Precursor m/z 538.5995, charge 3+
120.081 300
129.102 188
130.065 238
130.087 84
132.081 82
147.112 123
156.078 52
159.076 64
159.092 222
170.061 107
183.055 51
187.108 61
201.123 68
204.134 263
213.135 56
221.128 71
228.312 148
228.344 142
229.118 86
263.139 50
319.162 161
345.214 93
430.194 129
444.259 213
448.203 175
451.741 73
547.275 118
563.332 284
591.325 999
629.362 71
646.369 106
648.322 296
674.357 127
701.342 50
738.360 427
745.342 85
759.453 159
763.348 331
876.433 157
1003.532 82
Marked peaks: 120.081 [imm(F)], 129.102 [y1-18], 130.087 [y1-17], 147.112 [y1], 187.108 [y2-17], 201.123 [int LS], 204.134 [y2], 229.118 [int ID], 319.162 [y3], 430.194 [y4-18], 444.259 [b4], 448.203 [y4], 547.275 [y5], 563.332 [a5], 591.325 [b5], 648.322 [y6], 738.360 [b6], 745.342 [y7-18], 763.348 [y7], 876.433 [y8]
Candidate: RLSSFM(+15.99)IDTVEDGK
How sure: firm, 99%
Other possibilities: none
Modifications: oxidation on M6
Elemental formula: C68H112N18O25S
Explained intensity: 69%
Backbone bonds with an ion: 10 of 13
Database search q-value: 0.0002
Residues the ladder does not order: R1-S4

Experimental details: Derived from Kingella kingae PYKK081. Recorded for this sample: strain: KK03; genotype: wild type; material: purified type IV pili; medium: chocolate agar. The digest was prepared with trypsin. What were the spectra measured on? Orbitrap Exploris 480.